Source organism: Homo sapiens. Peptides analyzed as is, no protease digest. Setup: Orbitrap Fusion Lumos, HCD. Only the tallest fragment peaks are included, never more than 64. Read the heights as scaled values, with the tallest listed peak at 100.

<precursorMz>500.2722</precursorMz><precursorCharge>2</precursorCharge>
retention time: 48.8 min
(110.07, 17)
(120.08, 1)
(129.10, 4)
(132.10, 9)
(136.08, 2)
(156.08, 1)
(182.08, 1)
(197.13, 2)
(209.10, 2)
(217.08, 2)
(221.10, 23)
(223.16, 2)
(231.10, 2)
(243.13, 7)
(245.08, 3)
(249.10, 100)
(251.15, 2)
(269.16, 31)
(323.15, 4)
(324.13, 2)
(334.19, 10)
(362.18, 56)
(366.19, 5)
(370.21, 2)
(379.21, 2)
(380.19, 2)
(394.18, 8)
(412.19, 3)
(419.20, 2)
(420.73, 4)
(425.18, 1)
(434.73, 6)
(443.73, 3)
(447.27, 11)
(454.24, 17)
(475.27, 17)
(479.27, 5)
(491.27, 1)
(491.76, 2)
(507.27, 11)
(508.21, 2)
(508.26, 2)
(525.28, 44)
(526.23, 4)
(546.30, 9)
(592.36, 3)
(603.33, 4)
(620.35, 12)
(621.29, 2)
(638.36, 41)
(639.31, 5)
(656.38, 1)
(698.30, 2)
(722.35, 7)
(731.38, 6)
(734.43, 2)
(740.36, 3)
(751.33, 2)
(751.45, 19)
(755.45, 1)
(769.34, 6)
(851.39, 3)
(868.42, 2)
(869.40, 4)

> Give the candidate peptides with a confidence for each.
(pyro)-QHIIAGQHI [secure]

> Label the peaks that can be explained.
249.10: b2 | 362.18: b3 | 525.28: y5 | 638.36: y6 | 269.16: y2 | 221.10: a2 | 751.45: y7 | 475.27: b4 | 110.07: immonium H | 454.24: y4 | 447.27: a4 | 334.19: a3 | 546.30: b5 | 132.10: y1 | 394.18: internal AGQH | 731.38: b7 | 434.73: b8++ | 603.33: b6 | 323.15: internal GQH | 380.19: y3-NH3 | 508.26: y5-NH3 | 251.15: y2-H2O | 379.21: y3-H2O | 370.21: internal IAGQ | 491.76: prec-NH3++ | 491.27: prec-H2O++

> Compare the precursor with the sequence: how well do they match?
The m/z calculates to 500.2722, so the error is +0.1 ppm.

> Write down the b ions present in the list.
b2, b3, b4, b5, b6, b7 and b8.